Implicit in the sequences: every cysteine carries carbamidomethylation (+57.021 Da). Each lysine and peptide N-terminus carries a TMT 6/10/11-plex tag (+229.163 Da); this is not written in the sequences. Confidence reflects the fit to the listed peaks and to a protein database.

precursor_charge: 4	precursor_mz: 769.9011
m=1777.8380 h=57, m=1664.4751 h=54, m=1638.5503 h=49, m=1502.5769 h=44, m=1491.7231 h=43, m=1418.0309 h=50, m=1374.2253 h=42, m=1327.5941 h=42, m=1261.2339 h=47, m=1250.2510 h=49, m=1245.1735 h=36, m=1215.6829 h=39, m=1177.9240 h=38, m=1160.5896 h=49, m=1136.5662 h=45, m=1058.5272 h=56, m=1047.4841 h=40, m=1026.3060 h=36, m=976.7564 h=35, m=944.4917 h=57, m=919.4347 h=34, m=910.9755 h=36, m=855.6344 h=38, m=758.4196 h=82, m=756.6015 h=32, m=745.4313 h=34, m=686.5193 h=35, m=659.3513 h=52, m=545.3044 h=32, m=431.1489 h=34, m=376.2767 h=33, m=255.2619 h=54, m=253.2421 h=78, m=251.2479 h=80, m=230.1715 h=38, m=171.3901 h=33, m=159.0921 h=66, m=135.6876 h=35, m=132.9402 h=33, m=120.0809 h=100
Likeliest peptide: GETDRWVLIQQNTFTNWVNEQLR
Match confidence: 90%
PTMs: only the fixed ones; Monoisotopic mass: 3075.5729 Da; Bonds covered: 6 of 22; Source protein: Filamin (MGAL_10B000650, A0A8B6DL76); Location: 18-40
Marked peaks:
m=1777.8380 h=57 [y14], m=1664.4751 h=54 [unknown], m=1638.5503 h=49 [unknown], m=1502.5769 h=44 [unknown], m=1491.7231 h=43 [unknown], m=1418.0309 h=50 [unknown], m=1374.2253 h=42 [unknown], m=1327.5941 h=42 [unknown], m=1261.2339 h=47 [unknown], m=1250.2510 h=49 [unknown], m=1245.1735 h=36 [unknown], m=1215.6829 h=39 [unknown], m=1177.9240 h=38 [unknown], m=1160.5896 h=49 [unknown], m=1136.5662 h=45 [y18-NH3++], m=1058.5272 h=56 [y8], m=1047.4841 h=40 [unknown], m=1026.3060 h=36 [unknown], m=976.7564 h=35 [unknown], m=944.4917 h=57 [y7], m=919.4347 h=34 [unknown], m=910.9755 h=36 [unknown], m=855.6344 h=38 [unknown], m=758.4196 h=82 [y6], m=756.6015 h=32 [unknown], m=745.4313 h=34 [unknown], m=686.5193 h=35 [unknown], m=659.3513 h=52 [y5], m=545.3044 h=32 [y4], m=431.1489 h=34 [unknown], m=376.2767 h=33 [unknown], m=255.2619 h=54 [unknown], m=253.2421 h=78 [unknown], m=251.2479 h=80 [unknown], m=230.1715 h=38 [cleaved tag], m=171.3901 h=33 [unknown], m=159.0921 h=66 [imm. W], m=135.6876 h=35 [unknown], m=132.9402 h=33 [unknown], m=120.0809 h=100 [imm. F]

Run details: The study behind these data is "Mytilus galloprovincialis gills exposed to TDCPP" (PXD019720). Source species: Mytilus galloprovincialis. Conditions of this sample: run type: fraction series; material: gills; mixed conditions: control, solvent control (acetone) and TDCPP 10 µg/L at 7 and 28 days; extract: high pH reversed-phase peptide fraction; fraction: fraction 7. Digestion: trypsin. For these measurements the instrument was LTQ Orbitrap Elite.